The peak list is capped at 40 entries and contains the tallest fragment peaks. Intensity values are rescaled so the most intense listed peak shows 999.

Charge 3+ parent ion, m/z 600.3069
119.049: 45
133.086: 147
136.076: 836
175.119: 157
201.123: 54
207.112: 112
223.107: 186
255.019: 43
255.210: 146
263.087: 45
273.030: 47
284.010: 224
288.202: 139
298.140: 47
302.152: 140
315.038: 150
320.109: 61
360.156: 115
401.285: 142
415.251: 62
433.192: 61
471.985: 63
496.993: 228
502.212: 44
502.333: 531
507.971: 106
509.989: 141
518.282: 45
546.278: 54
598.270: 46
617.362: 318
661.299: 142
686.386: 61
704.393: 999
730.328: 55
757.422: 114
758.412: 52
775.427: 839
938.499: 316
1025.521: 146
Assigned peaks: 175.12 is y1, 288.20 is y2, 401.29 is y3, 502.33 is y4, 617.36 is y5, 704.39 is y6, 775.43 is y7, 938.50 is y8, 1025.52 is y9, 302.15 is b3, 433.19 is b4, 546.28 is b5, 661.30 is b6, 686.39 is y6-H2O, 757.42 is y7-H2O, 758.41 is y7-NH3, 518.28 is a5, 201.12 is internal LS, 263.09 is internal MM, 320.11 is internal GMM, 360.16 is internal MID, 136.08 is imm Y
Candidate: LGMMIDLSYASDTLIR
Certainty: confident
Other possibilities: -
Modifications: none; Chemical formula: C78H131N19O25S2; Calculated monoisotopic mass: 1797.9005 Da; Share of listed intensity explained: 74%; Organism: Homo sapiens; Measured neutral mass: 1797.899 Da; Order not shown by the fragments: L1-M3

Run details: The origin of the sample is Homo sapiens. The proteins were cleaved with trypsin. Fragmentation method: HCD.